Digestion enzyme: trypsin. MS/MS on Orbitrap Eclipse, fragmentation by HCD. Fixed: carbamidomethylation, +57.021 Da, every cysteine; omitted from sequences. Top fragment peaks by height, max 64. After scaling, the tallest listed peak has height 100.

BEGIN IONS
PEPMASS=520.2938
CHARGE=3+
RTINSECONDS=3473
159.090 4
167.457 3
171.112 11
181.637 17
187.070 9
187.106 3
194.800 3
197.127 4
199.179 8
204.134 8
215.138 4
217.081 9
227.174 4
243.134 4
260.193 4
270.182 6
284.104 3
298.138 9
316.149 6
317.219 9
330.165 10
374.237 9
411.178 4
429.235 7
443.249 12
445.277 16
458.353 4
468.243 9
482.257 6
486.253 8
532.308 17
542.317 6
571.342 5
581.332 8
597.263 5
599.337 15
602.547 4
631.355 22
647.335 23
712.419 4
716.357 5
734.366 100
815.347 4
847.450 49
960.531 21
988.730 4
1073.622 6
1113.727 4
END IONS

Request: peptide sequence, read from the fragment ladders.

The precursor has m/z 520.2938 and charge 3+, which gives a neutral mass of 1557.860 Da.

y fragments, read from the C-terminus, starting with one water and one proton (19.018):
y2 260.193: +241.175 = a gap that may be K + L/I (this step gives no order)
y3 317.219: +57.026 = G
y4 445.277: +128.058 = Q
y5 532.308: +87.031 = S
y6 647.335: +115.027 = D
y7 734.366: +87.031 = S
y8 847.450: +113.084 = L/I
y9 960.531: +113.081 = L/I
y10 1073.622: +113.091 = L/I
Intact peptide (MH+) less the final y ion: 485.24 = unidentified residues

b ions, from the N-terminus, starting at a proton (1.007):
b2 171.112: +170.105 = a gap that may be A + V, or G + L/I (this step gives no order)
b3 270.182: +99.070 = V
b5 486.253: +216.071 = a gap that may be D + T, or E + S (this step gives no order)
b6 599.337: +113.084 = L/I
b7 712.419: +113.082 = L/I

Combined: [170.105 Da]V[216.071 Da]LLLSDSQG[241.175 Da]. These steps give only the mass of each gap. L is written for L/I.

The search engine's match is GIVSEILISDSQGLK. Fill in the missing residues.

Gap 170.105 -> GI (170.106)
Gap 216.071 -> SE (216.075)
Gap 241.175 -> LK (241.179)
The whole peptide comes to 1557.861 Da, against 1557.860 measured.

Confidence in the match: very strong
Explained peaks:
- y7, 734.366
- y8, 847.450
- y6, 647.335
- y9, 960.531
- y5, 532.308
- y4, 445.277
- b6, 599.337
- int SEIL, 443.249
- b2, 171.112
- int SEI, 330.165
- y3, 317.219
- int SE, 217.081
- b5-H2O, 468.243
- int VSE-H2O, 298.138
- b6-H2O, 581.332
- b5, 486.253
- int IL-CO, 199.179
- int IVSE, 429.235
- int VSE, 316.149
- y10, 1073.622
- b3, 270.182
- a6, 571.342
- y7-H2O, 716.357
- int EI-CO, 215.138
- b7, 712.419
- y2, 260.193
- int EI, 243.134
- int IL, 227.174
- int VS, 187.106